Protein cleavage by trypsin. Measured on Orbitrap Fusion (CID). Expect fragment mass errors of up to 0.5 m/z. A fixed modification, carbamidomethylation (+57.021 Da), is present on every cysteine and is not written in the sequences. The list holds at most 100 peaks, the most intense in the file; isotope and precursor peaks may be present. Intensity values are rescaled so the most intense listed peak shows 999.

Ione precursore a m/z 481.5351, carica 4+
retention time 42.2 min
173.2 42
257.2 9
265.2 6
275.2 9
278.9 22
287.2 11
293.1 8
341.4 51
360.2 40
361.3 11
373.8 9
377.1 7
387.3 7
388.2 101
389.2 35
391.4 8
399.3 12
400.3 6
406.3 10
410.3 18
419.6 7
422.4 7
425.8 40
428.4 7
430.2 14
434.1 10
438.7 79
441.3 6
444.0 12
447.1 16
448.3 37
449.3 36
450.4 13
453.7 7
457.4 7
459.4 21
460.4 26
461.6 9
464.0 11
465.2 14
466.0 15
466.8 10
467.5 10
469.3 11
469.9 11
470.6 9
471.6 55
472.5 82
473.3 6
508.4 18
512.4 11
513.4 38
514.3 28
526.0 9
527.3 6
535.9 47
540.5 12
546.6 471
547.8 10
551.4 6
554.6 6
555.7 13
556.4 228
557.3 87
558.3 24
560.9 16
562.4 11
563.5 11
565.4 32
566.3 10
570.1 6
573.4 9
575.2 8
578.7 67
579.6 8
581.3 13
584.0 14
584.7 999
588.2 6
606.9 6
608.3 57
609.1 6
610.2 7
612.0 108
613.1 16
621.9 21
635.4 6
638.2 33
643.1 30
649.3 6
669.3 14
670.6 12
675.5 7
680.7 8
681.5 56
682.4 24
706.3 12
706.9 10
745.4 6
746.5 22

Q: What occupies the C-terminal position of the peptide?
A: K, lysine.

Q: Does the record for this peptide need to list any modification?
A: No, none to report.

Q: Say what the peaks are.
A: 513.4 [y4]; 681.5 [y6]; 638.2 [y12^2]; 546.6 [y15^3]; 173.2 [b2]; 746.5 [b7]; 565.4 [b11^2]; 621.9 [b12^2]; 556.4 [b11-H2O^2]; 584.7 [y5 or y16^3]; 682.4 [y6 M+1]

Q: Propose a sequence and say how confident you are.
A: TANPQHPAALQLPAPLRK, 0.99